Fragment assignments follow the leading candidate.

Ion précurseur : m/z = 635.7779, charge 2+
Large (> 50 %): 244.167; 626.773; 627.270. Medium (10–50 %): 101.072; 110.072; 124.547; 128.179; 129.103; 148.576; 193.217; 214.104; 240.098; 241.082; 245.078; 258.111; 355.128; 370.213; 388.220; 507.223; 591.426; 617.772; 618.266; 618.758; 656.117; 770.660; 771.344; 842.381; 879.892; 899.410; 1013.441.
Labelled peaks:
mz,ion
244.167,y2
388.220,y4
771.344,y7
842.381,y8
899.410,y9
1013.441,y10
507.223,y10^2
258.111,b2
129.103,y1-H2O
370.213,y4-H2O
240.098,b2-H2O
241.082,b2-NH3
355.128,b3-NH3
101.072,a1
626.773,parent-H2O^2
627.270,parent-NH3^2
110.072,Imm-H
Shortlist:
1. QENGAHMN[+0.9840]GSPK (0.98)
Modifications: deamidation on N8
Molecular formula: C50H79N17O20S
Calculated monoisotopic mass: 1269.5408 Da
Error: +0.4 ppm
Matched intensity: 67%
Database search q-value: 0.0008
Source protein: Anamorsin homolog (Mp_5g14280, A0AAF6BI97)
Location: 184-195
Protein's organism: Marchantia polymorpha
Precursor neutral mass: 1269.541 Da
Order not shown by the fragments: Q1-E2, H6-N8, G9-S10, P11-K12

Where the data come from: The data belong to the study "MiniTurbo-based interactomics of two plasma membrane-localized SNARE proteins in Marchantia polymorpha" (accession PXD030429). The analysed material came from Marchantia polymorpha. Digestion: trypsin. Spectra from Q Exactive, fragmentation method HCD.